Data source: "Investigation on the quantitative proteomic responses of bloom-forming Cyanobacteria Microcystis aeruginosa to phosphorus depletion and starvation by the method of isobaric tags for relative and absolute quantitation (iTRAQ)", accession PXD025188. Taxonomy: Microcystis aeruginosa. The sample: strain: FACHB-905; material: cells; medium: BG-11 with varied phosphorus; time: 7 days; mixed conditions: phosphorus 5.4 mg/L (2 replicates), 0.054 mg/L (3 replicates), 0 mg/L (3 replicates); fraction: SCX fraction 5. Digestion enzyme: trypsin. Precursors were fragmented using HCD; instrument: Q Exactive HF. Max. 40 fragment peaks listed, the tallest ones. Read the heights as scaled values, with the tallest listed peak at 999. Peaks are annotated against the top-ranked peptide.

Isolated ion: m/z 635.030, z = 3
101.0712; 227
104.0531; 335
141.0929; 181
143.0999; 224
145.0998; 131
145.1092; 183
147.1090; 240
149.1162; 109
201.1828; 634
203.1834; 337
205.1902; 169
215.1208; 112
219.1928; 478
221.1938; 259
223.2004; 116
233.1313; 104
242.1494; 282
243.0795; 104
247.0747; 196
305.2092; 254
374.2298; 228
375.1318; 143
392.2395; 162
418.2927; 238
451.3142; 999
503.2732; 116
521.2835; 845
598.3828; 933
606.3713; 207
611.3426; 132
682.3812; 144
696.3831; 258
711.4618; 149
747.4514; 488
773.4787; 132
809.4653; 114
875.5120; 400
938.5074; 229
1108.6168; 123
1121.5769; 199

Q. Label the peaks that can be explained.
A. internal-GIA = 242.15; intact tag = 305.21; b1 = 418.29; y1 = 451.31; y2 = 611.34; y3 = 682.38; b3 = 696.38; b4 = 809.47; b5 = 938.51; b7 = 1108.62

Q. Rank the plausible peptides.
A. [+304.2054]-LYDLELGIAC[+57.0215]K[+304.2054]
Certainty: almost certain, 99%